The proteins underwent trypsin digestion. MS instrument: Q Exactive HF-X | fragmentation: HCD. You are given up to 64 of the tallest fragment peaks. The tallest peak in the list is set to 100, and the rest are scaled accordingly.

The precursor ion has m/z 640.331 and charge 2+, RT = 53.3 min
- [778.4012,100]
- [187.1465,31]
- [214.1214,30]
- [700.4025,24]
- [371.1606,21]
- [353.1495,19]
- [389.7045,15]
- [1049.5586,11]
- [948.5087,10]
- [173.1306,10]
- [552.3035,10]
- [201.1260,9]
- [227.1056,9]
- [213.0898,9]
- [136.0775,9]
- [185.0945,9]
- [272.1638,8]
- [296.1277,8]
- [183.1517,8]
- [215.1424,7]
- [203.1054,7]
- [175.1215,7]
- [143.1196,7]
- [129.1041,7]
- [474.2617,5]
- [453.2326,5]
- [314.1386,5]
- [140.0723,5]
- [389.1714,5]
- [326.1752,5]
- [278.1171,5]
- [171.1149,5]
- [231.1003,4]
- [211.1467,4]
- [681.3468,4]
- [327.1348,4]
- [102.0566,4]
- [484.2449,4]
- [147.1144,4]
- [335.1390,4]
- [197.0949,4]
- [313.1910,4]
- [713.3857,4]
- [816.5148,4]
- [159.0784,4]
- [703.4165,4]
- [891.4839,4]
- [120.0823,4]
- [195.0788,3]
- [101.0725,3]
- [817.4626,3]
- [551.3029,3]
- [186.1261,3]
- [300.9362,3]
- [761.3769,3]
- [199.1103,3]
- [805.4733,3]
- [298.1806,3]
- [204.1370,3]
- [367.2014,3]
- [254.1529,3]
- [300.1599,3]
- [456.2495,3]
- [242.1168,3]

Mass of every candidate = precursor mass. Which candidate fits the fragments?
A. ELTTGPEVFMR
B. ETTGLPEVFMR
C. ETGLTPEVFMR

Best fit: B
Ion types: b and y; matched: 6 for A, 11 for B and 8 for C.

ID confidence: confident, 99%
Annotated peaks:
102.0566: a(1)
120.0823: imm F
143.1196: internal-GL-CO
159.0784: internal-TG
171.1149: internal-GL
175.1215: y(1)
183.1517: internal-LP-CO
199.1103: internal-PE-CO
203.1054: a(2)
211.1467: internal-LP
213.0898: b(2)-H2O
227.1056: internal-PE
231.1003: b(2)
254.1529: internal-TGL-H2O
272.1638: internal-TGL
314.1386: b(3)-H2O
326.1752: internal-PEV
371.1606: b(4)-H2O
389.1714: b(4)
389.7045: y(6)^2+
453.2326: y(3)
484.2449: b(5)-H2O
552.3035: y(4)
681.3468: y(5)
761.3769: y(6)-NH3
778.4012: y(6)
891.4839: y(7)
948.5087: y(8)
1049.5586: y(9)